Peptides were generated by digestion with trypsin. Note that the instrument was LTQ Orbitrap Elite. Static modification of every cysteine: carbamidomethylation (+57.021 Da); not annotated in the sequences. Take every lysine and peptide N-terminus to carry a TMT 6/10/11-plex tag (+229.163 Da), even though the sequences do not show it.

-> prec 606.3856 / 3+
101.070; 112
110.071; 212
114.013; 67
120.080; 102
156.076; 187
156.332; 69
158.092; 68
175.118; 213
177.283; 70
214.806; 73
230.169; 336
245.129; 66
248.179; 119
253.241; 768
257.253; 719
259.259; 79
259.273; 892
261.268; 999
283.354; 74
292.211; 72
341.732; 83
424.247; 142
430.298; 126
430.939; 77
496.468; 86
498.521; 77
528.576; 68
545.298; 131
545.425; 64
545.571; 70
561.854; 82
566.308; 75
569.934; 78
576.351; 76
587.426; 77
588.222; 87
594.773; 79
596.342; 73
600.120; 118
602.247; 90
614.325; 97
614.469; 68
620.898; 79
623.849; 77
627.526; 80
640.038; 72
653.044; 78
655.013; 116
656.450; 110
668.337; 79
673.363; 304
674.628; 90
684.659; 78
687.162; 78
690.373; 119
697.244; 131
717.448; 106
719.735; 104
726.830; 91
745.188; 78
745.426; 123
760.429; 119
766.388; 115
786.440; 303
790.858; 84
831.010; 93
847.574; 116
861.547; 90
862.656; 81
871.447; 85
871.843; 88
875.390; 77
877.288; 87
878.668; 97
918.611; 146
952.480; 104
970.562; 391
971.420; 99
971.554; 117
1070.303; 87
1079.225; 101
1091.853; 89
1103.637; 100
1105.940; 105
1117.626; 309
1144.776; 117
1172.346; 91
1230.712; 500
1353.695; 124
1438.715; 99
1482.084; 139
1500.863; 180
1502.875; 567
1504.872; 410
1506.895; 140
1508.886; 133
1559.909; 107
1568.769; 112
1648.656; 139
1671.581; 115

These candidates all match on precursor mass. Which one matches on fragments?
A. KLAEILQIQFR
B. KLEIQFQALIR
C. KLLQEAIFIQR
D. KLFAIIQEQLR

KLFAIIQEQLR, choice D.

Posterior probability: 99%
Peak assignments: 175.118 -> y_1 +R, 545.298 -> y_4 +EQL, 673.363 -> y_5 +Q, 786.440 -> y_6 +I, 970.562 -> y_8 +AI, 1117.626 -> y_9 +F, 1230.712 -> y_10 +L, 587.426 -> b_1 +K, 847.574 -> b_3 +LF, 918.611 -> b_4 +A, 1144.776 -> b_6 +II, 158.092 -> y_1-NH3, 101.070 -> Q immonium, 120.080 -> F immonium, 230.169 -> intact tag